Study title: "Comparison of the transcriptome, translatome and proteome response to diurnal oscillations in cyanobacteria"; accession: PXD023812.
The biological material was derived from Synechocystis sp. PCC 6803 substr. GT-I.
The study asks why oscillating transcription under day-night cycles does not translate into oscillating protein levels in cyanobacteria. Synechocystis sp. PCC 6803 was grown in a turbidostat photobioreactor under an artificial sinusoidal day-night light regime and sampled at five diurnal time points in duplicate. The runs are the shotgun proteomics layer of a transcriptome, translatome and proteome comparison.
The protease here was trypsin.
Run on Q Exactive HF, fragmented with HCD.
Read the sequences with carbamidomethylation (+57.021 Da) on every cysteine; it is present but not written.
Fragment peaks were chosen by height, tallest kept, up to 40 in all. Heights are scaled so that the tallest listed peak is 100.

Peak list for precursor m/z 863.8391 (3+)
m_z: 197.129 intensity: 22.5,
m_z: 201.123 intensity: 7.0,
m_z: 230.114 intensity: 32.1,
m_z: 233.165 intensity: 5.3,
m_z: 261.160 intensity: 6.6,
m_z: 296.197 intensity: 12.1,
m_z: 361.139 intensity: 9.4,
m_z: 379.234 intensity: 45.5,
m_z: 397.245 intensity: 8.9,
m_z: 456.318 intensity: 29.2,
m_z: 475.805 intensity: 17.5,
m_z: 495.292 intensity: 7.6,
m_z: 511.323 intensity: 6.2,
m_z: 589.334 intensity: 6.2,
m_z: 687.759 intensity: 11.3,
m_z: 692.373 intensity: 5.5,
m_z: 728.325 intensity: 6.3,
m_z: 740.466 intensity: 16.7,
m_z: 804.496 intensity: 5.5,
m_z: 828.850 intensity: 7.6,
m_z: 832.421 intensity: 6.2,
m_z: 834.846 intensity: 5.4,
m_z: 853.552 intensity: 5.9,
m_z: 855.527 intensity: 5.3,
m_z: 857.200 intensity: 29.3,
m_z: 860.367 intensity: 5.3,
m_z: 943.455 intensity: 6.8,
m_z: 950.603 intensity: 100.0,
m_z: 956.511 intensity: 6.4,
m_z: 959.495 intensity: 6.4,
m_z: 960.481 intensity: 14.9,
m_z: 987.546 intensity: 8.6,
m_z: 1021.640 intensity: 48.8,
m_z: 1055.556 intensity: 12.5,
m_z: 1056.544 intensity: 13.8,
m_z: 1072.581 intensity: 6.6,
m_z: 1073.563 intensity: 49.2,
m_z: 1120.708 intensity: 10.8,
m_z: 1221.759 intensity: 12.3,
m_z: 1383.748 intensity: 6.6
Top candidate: LFTQVNEAGIPVVTVAPLGNLPVIK (0.99)
Formula: C121H201N29O33
Precursor mass error: +0.5 ppm
Share of listed intensity explained: 73%
Bonds covered: 12 of 24
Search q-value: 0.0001
Precursor neutral mass: 2588.495 Da
Peak identities: PV internal 197.129; VT internal 201.123; TQ internal 230.114; a(2) 233.165; b(2) 261.160; PVV internal 296.197; PVVT internal 397.245; y(4) 456.318; y(9)^2+ 475.805; PLGNL internal 495.292; y(10)^2+ 511.323; b(5) 589.334; y(7) 740.466; b(7) 832.421; y(8) 853.552; b(9)-NH3 943.455; y(9) 950.603; b(9) 960.481; y(10) 1021.640; b(10)-H2O 1055.556; b(10)-NH3 1056.544; b(10) 1073.563; y(11) 1120.708; y(12) 1221.759